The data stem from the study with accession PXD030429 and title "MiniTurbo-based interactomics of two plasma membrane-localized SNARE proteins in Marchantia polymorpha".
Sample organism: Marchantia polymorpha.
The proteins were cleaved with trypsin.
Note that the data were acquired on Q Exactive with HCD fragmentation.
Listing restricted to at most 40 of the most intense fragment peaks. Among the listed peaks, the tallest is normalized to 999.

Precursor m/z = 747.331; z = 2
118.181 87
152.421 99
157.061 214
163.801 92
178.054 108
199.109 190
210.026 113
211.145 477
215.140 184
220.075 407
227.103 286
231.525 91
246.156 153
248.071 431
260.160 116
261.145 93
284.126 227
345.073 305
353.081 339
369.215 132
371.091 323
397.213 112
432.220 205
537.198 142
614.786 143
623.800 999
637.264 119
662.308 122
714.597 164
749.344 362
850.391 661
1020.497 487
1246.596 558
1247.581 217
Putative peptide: C(cam)SPEGLTSTEGEAR
Estimated probability: 99%
Modified residues: carbamidomethylation on C1
Molecular formula: C58H96N18O26S
Intensity explained: 60%
Backbone bonds with an ion: 7 of 13
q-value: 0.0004
Precursor neutral mass: 1492.647 Da
Residues whose order the peaks leave open: C1-S2, P3-E4, G5-L6, T9-E10, G11-E12, A13-R14
Ions assigned: 246.156 y2, 432.220 y4, 662.308 y6, 749.344 y7, 850.391 y8, 1020.497 y10, 1246.596 y12, 623.800 y12^2, 248.071 b2, 220.075 a2, 199.109 internal-PE-CO, 215.140 internal-LT, 227.103 internal-PE, 284.126 internal-PEG